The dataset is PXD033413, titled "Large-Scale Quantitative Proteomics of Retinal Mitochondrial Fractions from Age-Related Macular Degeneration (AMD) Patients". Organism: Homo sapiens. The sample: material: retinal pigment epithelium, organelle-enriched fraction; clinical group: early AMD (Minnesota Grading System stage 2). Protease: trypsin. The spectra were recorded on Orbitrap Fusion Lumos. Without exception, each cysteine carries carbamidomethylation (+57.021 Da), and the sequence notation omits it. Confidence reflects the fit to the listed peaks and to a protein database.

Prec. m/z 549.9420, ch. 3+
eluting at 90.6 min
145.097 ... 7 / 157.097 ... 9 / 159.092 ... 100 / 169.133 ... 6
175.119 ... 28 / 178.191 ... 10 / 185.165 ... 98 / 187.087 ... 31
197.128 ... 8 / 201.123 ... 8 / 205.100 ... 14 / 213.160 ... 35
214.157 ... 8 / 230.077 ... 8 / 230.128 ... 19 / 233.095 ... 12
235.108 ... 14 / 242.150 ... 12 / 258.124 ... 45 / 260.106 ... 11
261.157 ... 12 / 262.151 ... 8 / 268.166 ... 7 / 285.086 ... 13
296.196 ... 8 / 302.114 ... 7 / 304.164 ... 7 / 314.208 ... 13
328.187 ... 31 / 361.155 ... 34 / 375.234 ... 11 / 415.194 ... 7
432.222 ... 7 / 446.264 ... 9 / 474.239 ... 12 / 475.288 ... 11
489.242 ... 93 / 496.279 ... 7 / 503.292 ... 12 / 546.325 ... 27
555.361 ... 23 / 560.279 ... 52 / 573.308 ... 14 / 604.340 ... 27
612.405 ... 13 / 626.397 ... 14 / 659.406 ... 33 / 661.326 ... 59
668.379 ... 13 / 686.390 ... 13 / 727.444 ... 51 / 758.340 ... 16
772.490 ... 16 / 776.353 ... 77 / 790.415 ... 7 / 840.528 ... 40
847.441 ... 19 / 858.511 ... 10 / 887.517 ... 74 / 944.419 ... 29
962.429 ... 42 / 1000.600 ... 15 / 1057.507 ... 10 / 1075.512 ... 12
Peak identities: 175.119 -> y1, 304.164 -> y2, 432.222 -> y3, 489.242 -> y4, 560.279 -> y5, 661.326 -> y6, 776.353 -> y7, 962.429 -> y8, 1075.512 -> y9, 213.160 -> b2, 314.208 -> b3, 573.308 -> b5, 686.390 -> b6, 415.194 -> y3-NH3, 758.340 -> y7-H2O, 944.419 -> y8-H2O, 1057.507 -> y9-H2O, 296.196 -> b3-H2O, 668.379 -> b6-H2O, 185.165 -> a2, 201.123 -> int VT, 205.100 -> int TM-CO, 233.095 -> int TM, 242.150 -> int QI, 260.106 -> int MQ, 302.114 -> int WD, 361.155 -> int TMQ, 474.239 -> int TMQI, 159.092 -> immonium W
Proposed peptide: LVTMQIWDTAGQER - secure, 99%
Chemical formula: C71H114N20O23S
Theoretical neutral mass: 1646.8086 Da
Share of listed intensity explained: 56%
Backbone bonds with an ion: 11 of 13
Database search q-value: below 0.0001
Residues the ladder does not order: L1-V2, M4-Q5